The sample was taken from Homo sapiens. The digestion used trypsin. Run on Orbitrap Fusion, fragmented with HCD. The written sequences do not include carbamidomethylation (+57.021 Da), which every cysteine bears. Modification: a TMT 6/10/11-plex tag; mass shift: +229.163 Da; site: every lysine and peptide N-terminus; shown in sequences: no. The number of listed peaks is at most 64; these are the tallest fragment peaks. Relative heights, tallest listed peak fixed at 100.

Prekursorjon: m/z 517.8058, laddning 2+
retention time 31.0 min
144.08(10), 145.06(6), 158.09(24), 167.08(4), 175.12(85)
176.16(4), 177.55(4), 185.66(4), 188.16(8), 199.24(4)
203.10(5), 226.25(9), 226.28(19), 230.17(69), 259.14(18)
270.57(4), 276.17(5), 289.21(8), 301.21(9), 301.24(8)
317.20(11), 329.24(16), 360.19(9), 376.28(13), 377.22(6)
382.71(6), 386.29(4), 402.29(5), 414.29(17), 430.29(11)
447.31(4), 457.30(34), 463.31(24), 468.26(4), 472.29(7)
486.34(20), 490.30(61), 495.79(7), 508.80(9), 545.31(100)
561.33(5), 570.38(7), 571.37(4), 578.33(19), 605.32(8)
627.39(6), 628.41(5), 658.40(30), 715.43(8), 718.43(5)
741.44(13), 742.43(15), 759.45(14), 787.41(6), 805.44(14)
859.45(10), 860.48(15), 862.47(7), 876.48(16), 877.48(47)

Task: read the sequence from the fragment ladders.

Given a precursor m/z of 517.8058 and a charge of 2+, the neutral mass equals 1033.597 Da.

y series, reading in from the C-terminus, initial value water plus a proton (19.018):
y1 175.12: +156.10 = R
y2 276.17: +101.05 = T
y3 377.22: +101.05 = T
y4 490.30: +113.08 = L/I
y5 605.32: +115.02 = D
From the final y ion to the whole peptide (MH+): 429.28 = a gap consistent with L/I + S, or T + V, after taking off the terminal +229.16

b ions in order from the N-terminus, measured from a proton (1.007):
b1 317.20: +316.19 = S with the terminal +229.16
b2 430.29: +113.09 = L/I
b3 545.31: +115.02 = D
b4 658.40: +113.09 = L/I
b5 759.45: +101.05 = T
Last b ion to whole peptide (MH+, less water): 257.14 = a gap consistent with R + T

SLDLTTR matches; calculated mass 1033.597 Da. The ladders do not distinguish L from I.

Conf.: 99%
Ions assigned: 545.31 b3; 175.12 y1; 230.17 intact tag; 490.30 y4; 658.40 b4; 158.09 y1-NH3; 259.14 y2-NH3; 860.48 b6; 759.45 b5; 741.44 b5-H2O; 430.29 b2; 317.20 b1; 508.80 prec-H2O^2+; 360.19 y3-NH3; 289.21 a1; 605.32 y5; 472.29 y4-H2O; 377.22 y3; 203.10 TT internal; 402.29 a2; 276.17 y2